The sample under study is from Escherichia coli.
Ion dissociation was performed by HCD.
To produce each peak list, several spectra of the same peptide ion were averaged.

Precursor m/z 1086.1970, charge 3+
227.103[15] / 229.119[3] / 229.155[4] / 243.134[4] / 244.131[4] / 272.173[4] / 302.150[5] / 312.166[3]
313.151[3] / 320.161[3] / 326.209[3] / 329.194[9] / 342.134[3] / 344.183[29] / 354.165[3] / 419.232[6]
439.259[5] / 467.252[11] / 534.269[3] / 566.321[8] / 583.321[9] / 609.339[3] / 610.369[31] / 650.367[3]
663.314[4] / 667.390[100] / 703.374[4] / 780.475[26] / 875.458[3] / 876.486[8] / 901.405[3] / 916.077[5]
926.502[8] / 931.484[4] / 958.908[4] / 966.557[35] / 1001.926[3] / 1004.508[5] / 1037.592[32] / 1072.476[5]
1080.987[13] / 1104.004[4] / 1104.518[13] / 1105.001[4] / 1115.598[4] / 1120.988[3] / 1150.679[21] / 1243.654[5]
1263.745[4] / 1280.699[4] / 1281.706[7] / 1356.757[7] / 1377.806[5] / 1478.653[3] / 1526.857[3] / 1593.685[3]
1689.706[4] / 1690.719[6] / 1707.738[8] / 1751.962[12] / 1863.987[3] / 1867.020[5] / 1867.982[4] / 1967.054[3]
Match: C[Carbamidomethyl]AGVLEETVSC[Carbamidomethyl]FADNPENILAWLGPAIGPR
Match confidence: 90%
Chemical formula: C143H222N38O45S2
Calculated monoisotopic mass: 3255.5693 Da
Backbone bonds with an ion: 9 of 29
Protein: Purine nucleoside phosphorylase YfiH (yfiH, P33644)
Location: 131-160
Taxon: Escherichia coli
Order not fixed by the main ion series: C1-E17, N18-I19, P25-I27, P29-R30
Peaks accounted for: 227.10 = PE internal, 243.13 = LE internal, 272.17 = y2+, 312.17 = y3-NH3+, 329.19 = y3+, 610.37 = y6+, 650.37 = y7-NH3+, 667.39 = y7+, 780.48 = y8+, 966.56 = y9+, 1037.59 = y10+, 1150.68 = y11+, 1377.81 = y13+